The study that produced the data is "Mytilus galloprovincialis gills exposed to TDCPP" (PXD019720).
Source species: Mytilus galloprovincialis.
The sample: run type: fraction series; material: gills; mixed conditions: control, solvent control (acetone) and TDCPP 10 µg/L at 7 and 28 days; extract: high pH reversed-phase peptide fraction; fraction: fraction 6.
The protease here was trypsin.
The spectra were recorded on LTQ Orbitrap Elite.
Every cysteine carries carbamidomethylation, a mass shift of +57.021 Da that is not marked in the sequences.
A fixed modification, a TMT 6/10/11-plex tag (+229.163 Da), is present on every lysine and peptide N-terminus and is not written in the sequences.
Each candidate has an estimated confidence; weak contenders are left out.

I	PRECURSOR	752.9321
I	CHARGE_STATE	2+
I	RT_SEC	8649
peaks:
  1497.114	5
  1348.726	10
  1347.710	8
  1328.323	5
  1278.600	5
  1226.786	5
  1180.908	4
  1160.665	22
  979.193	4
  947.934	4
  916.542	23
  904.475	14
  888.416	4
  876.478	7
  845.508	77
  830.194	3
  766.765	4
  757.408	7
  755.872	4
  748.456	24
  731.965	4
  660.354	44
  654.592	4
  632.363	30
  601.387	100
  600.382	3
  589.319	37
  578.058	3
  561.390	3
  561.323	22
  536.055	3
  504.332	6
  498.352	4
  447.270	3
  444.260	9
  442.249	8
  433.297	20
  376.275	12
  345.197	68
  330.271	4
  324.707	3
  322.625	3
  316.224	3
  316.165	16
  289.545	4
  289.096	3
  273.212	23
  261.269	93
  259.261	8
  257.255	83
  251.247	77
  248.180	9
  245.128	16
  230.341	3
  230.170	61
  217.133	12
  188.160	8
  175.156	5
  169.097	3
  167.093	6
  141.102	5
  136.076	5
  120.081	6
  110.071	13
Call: DPFAPFPAGK
Probability correct: 99%
PTMs: only the fixed ones
Theoretical neutral mass: 1503.8491 Da
Matched intensity: 59%
Backbone bonds with an ion: 9 of 9
Protein: Elongation factor 1-gamma (MGAL_10B038562, A0A8B6FH66)
Taxon: Mytilus galloprovincialis
Neutral mass: 1503.850 Da
Residues the ladder does not order: none
What each peak is: y1 at 376.275; y2 at 433.297; y3 at 504.332; y4 at 601.387; y5 at 748.456; y6 at 845.508; y7 at 916.542; y9 at 1160.665; b1 at 345.197; b2 at 442.249; b3 at 589.319; b4 at 660.354; b5 at 757.408; b6 at 904.475; a3 at 561.323; a4 at 632.363; a6 at 876.478; AP-CO internal at 141.102; AP internal at 169.097; PF-CO internal at 217.133; PF internal at 245.128; PFA internal at 316.165; immonium F at 120.081; tag ion at 230.170